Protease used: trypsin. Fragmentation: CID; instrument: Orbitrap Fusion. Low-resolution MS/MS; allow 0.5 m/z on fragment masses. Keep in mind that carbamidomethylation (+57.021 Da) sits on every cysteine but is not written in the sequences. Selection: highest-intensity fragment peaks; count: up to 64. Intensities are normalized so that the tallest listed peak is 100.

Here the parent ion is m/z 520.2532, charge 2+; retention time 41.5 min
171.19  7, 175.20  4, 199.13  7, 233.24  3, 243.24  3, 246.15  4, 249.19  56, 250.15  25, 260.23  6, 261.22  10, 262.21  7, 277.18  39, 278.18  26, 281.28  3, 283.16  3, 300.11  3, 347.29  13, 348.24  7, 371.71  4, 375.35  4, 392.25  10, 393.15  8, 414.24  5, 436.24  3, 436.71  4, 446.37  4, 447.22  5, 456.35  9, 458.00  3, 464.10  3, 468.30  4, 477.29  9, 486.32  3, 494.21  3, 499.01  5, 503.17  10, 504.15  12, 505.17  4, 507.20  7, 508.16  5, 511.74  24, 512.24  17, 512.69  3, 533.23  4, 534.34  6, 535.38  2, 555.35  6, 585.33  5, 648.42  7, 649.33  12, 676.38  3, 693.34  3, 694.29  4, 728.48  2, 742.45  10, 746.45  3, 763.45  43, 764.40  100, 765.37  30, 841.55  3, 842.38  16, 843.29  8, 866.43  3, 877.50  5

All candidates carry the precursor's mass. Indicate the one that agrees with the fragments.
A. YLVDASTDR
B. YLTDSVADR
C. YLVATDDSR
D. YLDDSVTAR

D
Compare the matched b and y ions: 4 for A, 3 for B, 6 for C and 11 for D.

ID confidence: 99%
Peak assignments: 175.20 -> y1; 246.15 -> y2; 249.19 -> a2; 277.18 -> b2; 347.29 -> y3; 392.25 -> b3; 446.37 -> y4; 507.20 -> b4; 512.24 -> precursor-17(2+); 648.42 -> y6; 693.34 -> b6; 746.45 -> y7-17; 763.45 -> y7